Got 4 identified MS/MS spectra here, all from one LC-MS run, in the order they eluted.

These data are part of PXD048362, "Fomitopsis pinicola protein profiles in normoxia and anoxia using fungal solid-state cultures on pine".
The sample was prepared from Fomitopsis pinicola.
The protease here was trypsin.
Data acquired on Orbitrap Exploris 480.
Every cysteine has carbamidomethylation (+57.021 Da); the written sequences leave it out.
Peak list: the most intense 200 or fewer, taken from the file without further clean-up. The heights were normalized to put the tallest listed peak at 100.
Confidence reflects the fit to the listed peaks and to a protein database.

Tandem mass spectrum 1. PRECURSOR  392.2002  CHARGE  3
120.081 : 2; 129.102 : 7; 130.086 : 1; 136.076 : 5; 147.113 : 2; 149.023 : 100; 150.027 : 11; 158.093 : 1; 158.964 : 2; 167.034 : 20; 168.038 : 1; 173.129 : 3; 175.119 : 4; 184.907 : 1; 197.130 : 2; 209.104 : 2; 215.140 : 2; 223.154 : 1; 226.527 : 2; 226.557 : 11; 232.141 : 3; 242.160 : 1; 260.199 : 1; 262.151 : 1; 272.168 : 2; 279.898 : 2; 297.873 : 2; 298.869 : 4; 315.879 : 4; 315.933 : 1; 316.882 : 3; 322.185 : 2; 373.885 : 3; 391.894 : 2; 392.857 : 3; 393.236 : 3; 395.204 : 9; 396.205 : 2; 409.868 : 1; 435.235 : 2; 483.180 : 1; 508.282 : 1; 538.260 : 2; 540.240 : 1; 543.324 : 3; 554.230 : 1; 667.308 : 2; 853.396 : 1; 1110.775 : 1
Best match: IAHSEEIYGR (0.90)
Chemical formula: C51H79N15O17
Theoretical neutral mass: 1173.5778 Da
Bonds covered: 6 of 9
Fragment matches: 136.08 (immonium Y), 158.09 (y1-NH3), 175.12 (y1), 232.14 (y2), 322.19 (b3), 395.20 (y3), 396.21 (y3 isotope), 508.28 (y4), 538.26 (b5), 667.31 (b6), 853.40 (y7)

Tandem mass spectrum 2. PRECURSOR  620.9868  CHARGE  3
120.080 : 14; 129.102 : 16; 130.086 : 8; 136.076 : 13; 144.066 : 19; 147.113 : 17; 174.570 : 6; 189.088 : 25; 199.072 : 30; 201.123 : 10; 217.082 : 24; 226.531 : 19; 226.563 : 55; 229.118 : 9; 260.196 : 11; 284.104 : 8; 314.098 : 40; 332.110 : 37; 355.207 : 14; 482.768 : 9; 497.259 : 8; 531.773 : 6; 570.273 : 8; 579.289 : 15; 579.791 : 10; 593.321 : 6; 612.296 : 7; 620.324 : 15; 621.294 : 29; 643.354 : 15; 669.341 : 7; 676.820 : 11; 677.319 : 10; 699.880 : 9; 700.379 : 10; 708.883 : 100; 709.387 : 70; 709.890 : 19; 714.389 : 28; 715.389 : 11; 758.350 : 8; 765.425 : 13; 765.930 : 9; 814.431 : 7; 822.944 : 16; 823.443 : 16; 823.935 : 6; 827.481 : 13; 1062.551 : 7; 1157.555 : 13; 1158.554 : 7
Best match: DTDLPTRPGFGTGGTQIK (0.90)
Chemical formula: C80H129N23O28
Theoretical neutral mass: 1859.9377 Da
Bonds covered: 7 of 17
Fragment matches: 120.08 (immonium F), 129.10 (y1-H2O), 130.09 (y1-NH3), 147.11 (y1), 189.09 (a2), 199.07 (b2-H2O), 201.12 (int(DL-CO)), 217.08 (b2), 229.12 (int(DL)), 260.20 (y2), 314.10 (b3-H2O), 332.11 (b3), 355.21 (int(PTR)), 531.77 (y11²⁺), 570.27 (b11-H2O²⁺), 579.29 (b11²⁺), 579.79 (b11²⁺ isotope), 699.88 (y14-H2O²⁺), 700.38 (y14-NH3²⁺), 708.88 (y14²⁺), 709.39 (y14²⁺ isotope), 709.89 (y14²⁺ 2nd isotope), 765.43 (y15²⁺), 765.93 (y15²⁺ isotope), 814.43 (y16-NH3²⁺), 822.94 (y16²⁺), 823.44 (y16²⁺ isotope), 1062.55 (y11), 1157.56 (b11), 1158.55 (b11 isotope)

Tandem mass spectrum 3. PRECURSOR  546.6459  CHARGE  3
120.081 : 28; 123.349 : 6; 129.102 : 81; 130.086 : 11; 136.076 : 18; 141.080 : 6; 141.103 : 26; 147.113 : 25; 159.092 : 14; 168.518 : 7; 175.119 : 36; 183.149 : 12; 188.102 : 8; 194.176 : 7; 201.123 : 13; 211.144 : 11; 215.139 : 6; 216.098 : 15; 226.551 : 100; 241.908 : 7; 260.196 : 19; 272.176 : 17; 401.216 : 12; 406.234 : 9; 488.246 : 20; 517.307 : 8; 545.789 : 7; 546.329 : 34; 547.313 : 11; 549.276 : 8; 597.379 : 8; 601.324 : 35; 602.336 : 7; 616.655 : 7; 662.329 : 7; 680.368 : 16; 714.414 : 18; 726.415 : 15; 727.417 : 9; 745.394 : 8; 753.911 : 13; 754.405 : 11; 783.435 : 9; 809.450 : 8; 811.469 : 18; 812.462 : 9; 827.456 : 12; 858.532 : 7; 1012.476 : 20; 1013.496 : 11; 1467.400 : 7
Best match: LREVVETPLLSPER (0.99)
Chemical formula: C72H124N20O23
Theoretical neutral mass: 1636.9148 Da
Bonds covered: 8 of 13
Fragment matches: 175.12 (y1), 401.22 (y3), 406.23 (y7²⁺), 488.25 (y4), 597.38 (b5), 601.32 (y5), 714.41 (y6), 726.42 (b6), 727.42 (b6 isotope), 753.91 (y13-H2O²⁺), 809.45 (b7-H2O), 811.47 (y7), 827.46 (b7)

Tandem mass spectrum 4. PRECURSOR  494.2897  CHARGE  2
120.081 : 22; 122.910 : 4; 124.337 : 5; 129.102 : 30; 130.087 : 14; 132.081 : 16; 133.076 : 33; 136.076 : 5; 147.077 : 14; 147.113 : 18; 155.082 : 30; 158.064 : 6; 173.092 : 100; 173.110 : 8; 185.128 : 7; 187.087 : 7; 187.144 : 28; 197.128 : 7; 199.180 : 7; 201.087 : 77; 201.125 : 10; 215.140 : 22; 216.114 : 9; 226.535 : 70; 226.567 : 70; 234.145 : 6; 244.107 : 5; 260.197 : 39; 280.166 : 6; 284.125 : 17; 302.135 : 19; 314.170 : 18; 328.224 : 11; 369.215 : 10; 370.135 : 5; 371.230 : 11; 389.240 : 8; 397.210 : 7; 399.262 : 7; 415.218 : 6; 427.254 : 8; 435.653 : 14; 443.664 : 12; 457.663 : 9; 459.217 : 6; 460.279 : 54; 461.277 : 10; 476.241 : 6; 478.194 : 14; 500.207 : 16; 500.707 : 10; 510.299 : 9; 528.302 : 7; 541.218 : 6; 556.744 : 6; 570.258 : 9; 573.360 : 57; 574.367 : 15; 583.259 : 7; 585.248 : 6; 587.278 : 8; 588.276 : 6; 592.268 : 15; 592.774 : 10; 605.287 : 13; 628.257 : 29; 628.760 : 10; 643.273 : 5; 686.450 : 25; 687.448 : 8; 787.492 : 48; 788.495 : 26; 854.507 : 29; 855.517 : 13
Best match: AETLIAELK (0.99)
Chemical formula: C44H78N10O15
Theoretical neutral mass: 986.5648 Da
Bonds covered: 7 of 8
Fragment matches: 129.10 (y1-H2O), 130.09 (y1-NH3), 147.11 (y1), 173.09 (a2), 185.13 (int(IA)), 187.14 (int(TL-CO)), 197.13 (int(TL-H2O)), 201.09 (b2), 215.14 (int(TL)), 260.20 (y2), 284.13 (b3-H2O), 302.14 (b3), 314.17 (int(IAE)), 328.22 (int(TLI)), 371.23 (y3-H2O), 389.24 (y3), 397.21 (b4-H2O), 399.26 (int(TLIA)), 415.22 (b4), 427.25 (int(LIAE)), 460.28 (y4), 528.30 (b5), 573.36 (y5), 574.37 (y5 isotope), 686.45 (y6), 687.45 (y6 isotope), 787.49 (y7), 788.50 (y7 isotope)